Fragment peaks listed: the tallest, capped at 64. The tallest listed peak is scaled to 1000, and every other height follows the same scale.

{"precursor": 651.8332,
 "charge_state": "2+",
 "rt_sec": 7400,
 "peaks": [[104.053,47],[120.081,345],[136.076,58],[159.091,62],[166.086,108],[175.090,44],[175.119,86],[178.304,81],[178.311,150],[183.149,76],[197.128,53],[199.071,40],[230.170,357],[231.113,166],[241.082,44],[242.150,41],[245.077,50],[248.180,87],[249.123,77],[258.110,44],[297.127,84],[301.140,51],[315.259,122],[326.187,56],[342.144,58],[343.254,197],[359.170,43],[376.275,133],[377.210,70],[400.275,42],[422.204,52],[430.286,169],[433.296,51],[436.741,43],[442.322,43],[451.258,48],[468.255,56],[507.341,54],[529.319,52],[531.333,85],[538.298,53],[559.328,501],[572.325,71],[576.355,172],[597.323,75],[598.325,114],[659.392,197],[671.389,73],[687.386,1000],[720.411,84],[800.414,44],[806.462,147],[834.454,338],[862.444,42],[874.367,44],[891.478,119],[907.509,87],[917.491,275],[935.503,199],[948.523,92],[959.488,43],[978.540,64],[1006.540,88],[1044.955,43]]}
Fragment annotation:
687.386	b(4)
559.328	b(3)
230.170	intact tag
120.081	Imm-F
834.454	b(5)
917.491	b(6)-H2O
935.503	b(6)
659.392	a(4)
343.254	b(1)
430.286	b(2)
231.113	int(FT-H2O)
806.462	a(5)
315.259	a(1)
166.086	y(1)
1006.540	b(7)
907.509	a(6)
531.333	a(3)
297.127	y(2)
249.123	int(FT)
978.540	a(7)
104.053	Imm-M
258.110	int(EQ)
Call: (tmt)-ISEQFTAMF (confident)
Modifications: a TMT 6/10/11-plex tag on the N-terminus; Molecular formula: C57[13C]4H92N11[15N]O17S; Calculated mass: 1301.6529 Da; Matched intensity: 63%; Bonds covered: 8 of 8; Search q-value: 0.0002; Measured neutral mass: 1301.652 Da

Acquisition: The sample under study is from Mus musculus. The sample: material: jejunal tissue. The protein sample was treated with trypsin for digestion. Instrument used: Orbitrap Fusion Lumos. Fragmentation used: HCD.